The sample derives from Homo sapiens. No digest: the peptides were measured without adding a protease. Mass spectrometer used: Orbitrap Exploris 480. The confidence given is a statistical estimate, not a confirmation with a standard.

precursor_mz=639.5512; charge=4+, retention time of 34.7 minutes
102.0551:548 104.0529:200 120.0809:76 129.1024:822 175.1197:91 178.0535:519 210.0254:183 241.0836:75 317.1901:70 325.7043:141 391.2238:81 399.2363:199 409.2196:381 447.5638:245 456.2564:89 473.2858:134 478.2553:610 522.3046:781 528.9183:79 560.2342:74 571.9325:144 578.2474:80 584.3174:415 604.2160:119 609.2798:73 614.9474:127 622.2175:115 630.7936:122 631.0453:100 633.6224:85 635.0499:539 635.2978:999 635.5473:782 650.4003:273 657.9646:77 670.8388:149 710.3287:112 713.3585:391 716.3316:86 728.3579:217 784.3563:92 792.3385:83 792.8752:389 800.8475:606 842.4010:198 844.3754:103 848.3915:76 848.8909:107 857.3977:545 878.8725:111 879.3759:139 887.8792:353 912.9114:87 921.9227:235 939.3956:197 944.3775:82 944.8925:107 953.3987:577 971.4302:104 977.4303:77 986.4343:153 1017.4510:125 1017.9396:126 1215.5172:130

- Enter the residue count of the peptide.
  It has 21 residues.

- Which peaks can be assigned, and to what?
  E immonium (102.0551), M immonium (104.0529), F immonium (120.0809), y1 (175.1197), y5-NH3++ (317.1901), y5++ (325.7043), y6++ (391.2238), b3 (399.2363), y3 (409.2196), y11+++ (447.5638), b4 (456.2564), y8++ (478.2553), y4 (522.3046), y13+++ (528.9183), y14+++ (571.9325), b5 (584.3174), y15+++ (614.9474), parent-H2O++++ (635.0499), parent-NH3++++ (635.2978), parent-NH3++++ M+1 (635.5473), y5 (650.4003), y16+++ (657.9646), y11++ (670.8388), b6 (713.3585), b18+++ (716.3316), y12++ (728.3579), y13-NH3++ (784.3563), b13-NH3++ (792.3385), y13++ (792.8752), b13++ (800.8475), b7 (842.4010), y14-H2O++ (848.3915), y14-NH3++ (848.8909), y14++ (857.3977), b15-H2O++ (878.8725), b15-NH3++ (879.3759), b15++ (887.8792), y15-H2O++ (912.9114), y15++ (921.9227), b16-NH3++ (944.8925), b16++ (953.3987), y16-H2O++ (977.4303), y16++ (986.4343), b17++ (1017.4510), b10 (1215.5172)

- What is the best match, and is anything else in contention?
  RLEGQEEEEDNRDSSMKLSFR (99%)

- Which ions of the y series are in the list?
  y1, y3, y4, y5, y6, y8, y11, y12, y13, y14, y15 and y16.